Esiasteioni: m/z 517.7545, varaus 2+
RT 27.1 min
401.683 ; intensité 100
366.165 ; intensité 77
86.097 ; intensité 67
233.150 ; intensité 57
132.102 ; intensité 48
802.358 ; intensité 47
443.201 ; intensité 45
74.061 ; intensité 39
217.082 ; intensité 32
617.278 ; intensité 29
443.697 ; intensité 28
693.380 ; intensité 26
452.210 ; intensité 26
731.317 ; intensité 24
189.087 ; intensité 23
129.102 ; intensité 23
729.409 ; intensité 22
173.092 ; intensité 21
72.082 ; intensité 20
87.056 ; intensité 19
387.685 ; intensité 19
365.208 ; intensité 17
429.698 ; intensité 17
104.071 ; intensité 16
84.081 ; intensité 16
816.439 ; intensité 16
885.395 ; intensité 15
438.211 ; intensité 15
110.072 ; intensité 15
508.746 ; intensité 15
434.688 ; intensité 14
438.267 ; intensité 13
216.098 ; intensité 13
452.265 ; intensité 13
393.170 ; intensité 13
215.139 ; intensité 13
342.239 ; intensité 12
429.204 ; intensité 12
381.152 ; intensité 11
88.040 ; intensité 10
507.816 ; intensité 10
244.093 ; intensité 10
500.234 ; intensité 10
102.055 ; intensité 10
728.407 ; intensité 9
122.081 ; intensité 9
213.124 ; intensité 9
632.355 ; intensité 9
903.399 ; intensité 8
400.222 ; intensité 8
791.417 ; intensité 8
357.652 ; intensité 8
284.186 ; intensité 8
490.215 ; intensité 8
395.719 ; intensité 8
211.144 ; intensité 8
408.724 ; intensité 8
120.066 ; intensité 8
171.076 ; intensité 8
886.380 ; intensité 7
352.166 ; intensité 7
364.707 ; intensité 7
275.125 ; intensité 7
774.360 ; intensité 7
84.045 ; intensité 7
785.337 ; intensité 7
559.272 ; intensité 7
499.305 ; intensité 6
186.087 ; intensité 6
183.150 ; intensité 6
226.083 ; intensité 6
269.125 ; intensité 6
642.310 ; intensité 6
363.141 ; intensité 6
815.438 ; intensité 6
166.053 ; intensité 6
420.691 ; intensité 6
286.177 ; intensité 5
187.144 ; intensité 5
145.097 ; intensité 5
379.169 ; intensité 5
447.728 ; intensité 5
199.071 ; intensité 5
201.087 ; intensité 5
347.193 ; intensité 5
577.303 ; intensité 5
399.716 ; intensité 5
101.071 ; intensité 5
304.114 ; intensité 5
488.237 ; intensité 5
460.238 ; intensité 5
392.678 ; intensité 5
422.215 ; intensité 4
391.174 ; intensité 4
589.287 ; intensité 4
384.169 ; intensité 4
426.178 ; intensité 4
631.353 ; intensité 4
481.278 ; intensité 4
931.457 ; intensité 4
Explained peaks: 72.082 = Imm-V, 74.061 = Imm-T, 84.045 = Imm-E-H2O, 86.097 = Imm-L/I, 87.056 = a(1)+, 102.055 = Imm-E, 110.072 = Imm-H, 132.102 = y(1)+, 145.097 = int. AT-CO, 173.092 = int. AT, 186.087 = int. NA, 215.139 = y(2)-H2O+, 216.098 = a(2)+, 226.083 = b(2)-H2O+, 233.150 = y(2)+, 244.093 = b(2)+, 275.125 = int. HH, 286.177 = y(3)-H2O+, 357.652 = b(6)-NH3++, 363.141 = b(3)-H2O+, 366.165 = b(6)++, 381.152 = b(3)+, 392.678 = b(7)-H2O++, 393.170 = b(7)-NH3++, 400.222 = y(4)-H2O+, 401.683 = b(7)++, 422.215 = int. HVNA, 443.201 = b(8)-H2O++, 443.697 = b(8)-NH3++, 452.210 = b(8)++, 488.237 = int. HHVN, 508.746 = precursor-H2O++, 589.287 = a(5)+, 617.278 = b(5)+, 731.317 = b(6)+, 774.360 = a(7)+, 785.337 = b(7)-NH3+, 791.417 = y(7)+, 802.358 = b(7)+, 885.395 = b(8)-H2O+, 886.380 = b(8)-NH3+, 903.399 = b(8)+
Leading candidate: NEHHVNATL
Estimated confidence: secure
Lower-ranked matches: none found
Modifications: none | Mass error: +0.3 ppm | Share of listed intensity explained: 61% | From protein: KRR1 small subunit processome component homolog (KRR1, Q13601) | Protein positions: 84-92 | Taxon: Homo sapiens | Observed mass: 1033.494 Da | Stretches of unproven order: N1-E2, H4-V5

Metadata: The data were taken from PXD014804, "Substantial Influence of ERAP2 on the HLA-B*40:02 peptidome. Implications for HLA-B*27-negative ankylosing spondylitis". Taxonomy: Homo sapiens. Recorded for this sample: strain: HMy2.C1R transfected with HLA-B*40:02; material: B lymphoblastoid cells; extract: HLA class I-bound peptides (W6/32 immunoaffinity, acid elution). These peptides were analyzed without prior protease digestion. Acquisition: HCD on Q Exactive.